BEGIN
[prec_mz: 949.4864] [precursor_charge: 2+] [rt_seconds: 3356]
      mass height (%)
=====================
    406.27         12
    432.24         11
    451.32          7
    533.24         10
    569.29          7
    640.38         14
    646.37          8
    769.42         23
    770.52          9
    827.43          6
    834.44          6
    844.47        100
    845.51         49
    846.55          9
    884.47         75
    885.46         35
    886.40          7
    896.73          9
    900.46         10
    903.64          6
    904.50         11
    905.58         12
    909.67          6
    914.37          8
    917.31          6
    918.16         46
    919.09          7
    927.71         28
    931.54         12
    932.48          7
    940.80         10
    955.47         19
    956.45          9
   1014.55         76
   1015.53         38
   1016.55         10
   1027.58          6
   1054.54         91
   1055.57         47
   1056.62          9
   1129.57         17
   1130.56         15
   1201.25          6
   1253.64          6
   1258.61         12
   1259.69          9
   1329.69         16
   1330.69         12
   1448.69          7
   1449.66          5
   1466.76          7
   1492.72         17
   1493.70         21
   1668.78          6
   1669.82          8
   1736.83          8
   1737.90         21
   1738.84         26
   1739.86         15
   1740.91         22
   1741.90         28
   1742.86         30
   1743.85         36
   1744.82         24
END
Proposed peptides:
1) [TMTpro]-TYAEDAVPTLTPC[Carbamidomethyl]R	0.99
Modified residues: a TMTpro tag on the N-terminus and carbamidomethylation on C13 | Molecular formula: C76[13C]7H133N19[15N]2O27S | Precursor error: +0.3 ppm | Explained intensity: 62% | Cleavages seen: 10 of 13 | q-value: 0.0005 | Source protein: Cytochrome b-c1 complex subunit 1, mitochondrial (UQCRC1, P31930) | Cleavage: one end was not made by the enzyme
Assigned peaks: 406.27 is b1 | 432.24 is y3 | 533.24 is y4 | 569.29 is b2 | 640.38 is b3 | 646.37 is y5 | 769.42 is b4 | 770.52 is b4 isotope | 827.43 is y7-NH3 | 844.47 is y7 | 845.51 is y7 isotope | 884.47 is b5 | 885.46 is b5 isotope | 940.80 is parent-H2O++ | 955.47 is b6 | 956.45 is b6 isotope | 1014.55 is y9 | 1015.53 is y9 isotope | 1054.54 is b7 | 1055.57 is b7 isotope | 1129.57 is y10 | 1130.56 is y10 isotope | 1258.61 is y11 | 1259.69 is y11 isotope | 1329.69 is y12 | 1330.69 is y12 isotope | 1448.69 is b11-H2O | 1449.66 is b11-H2O isotope | 1466.76 is b11 | 1492.72 is y13

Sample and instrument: The sample is from Homo sapiens. Conditions of this sample: material: retina (macular punch inferior to fovea); mixed in multiplex: post-mortem interval 12 h and 18 h, 7 donors; fraction: high pH fraction 21% acetonitrile. Enzyme used for proteolysis: trypsin. MS/MS on Orbitrap Eclipse, fragmentation by CID. Fragments were measured at unit resolution, so match them within 0.5 m/z.